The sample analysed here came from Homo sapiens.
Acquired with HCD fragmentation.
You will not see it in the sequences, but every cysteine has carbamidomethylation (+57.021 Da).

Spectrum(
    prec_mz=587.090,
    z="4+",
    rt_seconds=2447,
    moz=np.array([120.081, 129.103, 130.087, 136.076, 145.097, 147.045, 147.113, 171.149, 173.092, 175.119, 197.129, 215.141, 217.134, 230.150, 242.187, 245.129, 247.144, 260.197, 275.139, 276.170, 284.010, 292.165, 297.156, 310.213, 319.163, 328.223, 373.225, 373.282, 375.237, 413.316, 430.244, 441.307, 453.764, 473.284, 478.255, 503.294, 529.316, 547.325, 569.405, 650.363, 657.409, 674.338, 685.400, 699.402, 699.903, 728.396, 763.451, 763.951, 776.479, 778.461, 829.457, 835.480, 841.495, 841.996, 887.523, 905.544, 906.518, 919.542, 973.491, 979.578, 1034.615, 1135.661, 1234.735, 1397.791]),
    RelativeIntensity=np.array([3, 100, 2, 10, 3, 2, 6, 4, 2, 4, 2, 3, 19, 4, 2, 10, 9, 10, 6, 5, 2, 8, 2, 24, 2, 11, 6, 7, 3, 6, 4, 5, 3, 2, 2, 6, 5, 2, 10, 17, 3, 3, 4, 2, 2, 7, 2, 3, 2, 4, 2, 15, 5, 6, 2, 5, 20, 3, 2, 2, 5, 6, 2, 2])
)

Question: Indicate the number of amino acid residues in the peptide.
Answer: Residues: 20.

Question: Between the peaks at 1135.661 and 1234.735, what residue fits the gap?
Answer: Difference 99.074, in line with valine (V) (residue mass 99.068).

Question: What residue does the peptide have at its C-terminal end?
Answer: Threonine [T].

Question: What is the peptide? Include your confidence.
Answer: YKPFKGVKYVTKAGKFQVRT
Confidence: good, 90%

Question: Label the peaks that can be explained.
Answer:
  906.518 y8
  650.363 y5
  835.480 y7
  136.076 Imm-Y
  292.165 b2
  503.294 y4
  841.996 y15²⁺ isotope
  373.225 int. KPF
  1135.661 y10
  275.139 b2-NH3
  905.544 y16²⁺
  1034.615 y9
  276.170 y2
  529.316 int. PFKGV
  841.495 y15²⁺
  685.400 y18³⁺
  778.461 y6
  430.244 int. PFKG
  120.081 Imm-F
  657.409 int. PFKGVK
  375.237 y3
  763.951 y13²⁺ isotope
  453.764 y8²⁺
  699.903 y12²⁺ isotope
  1397.791 y12
  699.402 y12²⁺
  1234.735 y11
  763.451 y13²⁺

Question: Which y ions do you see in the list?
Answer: y2, y3, y4, y5, y6, y7, y8, y9, y10, y11, y12, y13, y15, y16 and y18.

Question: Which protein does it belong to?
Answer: AP-3 complex subunit mu-1 (AP3M1, Q9Y2T2), residues 399 to 418.

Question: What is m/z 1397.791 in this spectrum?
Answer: The ion at m/z 1397.791 is y12, corresponding to the last 12 residues (YVTKAGKFQVRT), charge 1+.